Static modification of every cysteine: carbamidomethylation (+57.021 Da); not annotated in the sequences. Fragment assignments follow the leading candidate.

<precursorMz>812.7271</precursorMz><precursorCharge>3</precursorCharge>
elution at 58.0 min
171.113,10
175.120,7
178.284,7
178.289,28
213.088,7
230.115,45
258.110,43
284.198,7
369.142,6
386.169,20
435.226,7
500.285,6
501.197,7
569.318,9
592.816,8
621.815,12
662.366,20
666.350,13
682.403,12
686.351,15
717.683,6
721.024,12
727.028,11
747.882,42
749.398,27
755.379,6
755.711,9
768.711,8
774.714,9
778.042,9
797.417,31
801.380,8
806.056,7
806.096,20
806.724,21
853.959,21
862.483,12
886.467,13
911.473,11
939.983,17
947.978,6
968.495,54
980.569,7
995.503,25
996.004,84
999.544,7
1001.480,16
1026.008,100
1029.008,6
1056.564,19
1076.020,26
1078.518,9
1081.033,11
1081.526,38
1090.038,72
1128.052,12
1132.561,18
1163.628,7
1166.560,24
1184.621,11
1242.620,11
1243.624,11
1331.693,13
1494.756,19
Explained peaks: 175.120 y1; 230.115 a2; 258.110 b2; 369.142 b3-NH3; 386.169 b3; 501.197 b4; 592.816 y11²⁺; 662.366 y6; 666.350 y12²⁺; 727.028 y20³⁺; 747.882 y13²⁺; 749.398 y7; 774.714 y21³⁺; 797.417 y14²⁺; 806.724 precursor-H2O³⁺; 853.959 y15²⁺; 862.483 y8; 911.473 y16²⁺; 939.983 y17²⁺; 968.495 y18²⁺; 999.544 y9; 1026.008 y19²⁺; 1056.564 y10; 1081.033 y20-H2O²⁺; 1081.526 y20-NH3²⁺; 1090.038 y20²⁺; 1184.621 y11; 1331.693 y12; 1494.756 y13
Matches:
1. NE[Methyl]QDGGDLVYFQGHISPGVYAR	90%
Monoisotopic mass: 2435.1506 Da; Precursor error: +3.6 ppm; Explained intensity: 60%; Cleavages seen: 17 of 21; Protein's organism: Escherichia coli; Measured neutral mass: 2435.159 Da; Residues whose order the peaks leave open: P17-A21

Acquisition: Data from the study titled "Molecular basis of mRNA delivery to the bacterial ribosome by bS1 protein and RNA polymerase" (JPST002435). Origin (species): Escherichia coli. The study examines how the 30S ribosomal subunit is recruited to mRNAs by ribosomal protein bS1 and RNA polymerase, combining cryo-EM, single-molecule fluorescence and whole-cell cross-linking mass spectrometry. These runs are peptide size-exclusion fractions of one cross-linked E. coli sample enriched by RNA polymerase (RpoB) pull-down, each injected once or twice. The protease used was trypsin. Instrument: Orbitrap Fusion Lumos (fragmentation by HCD).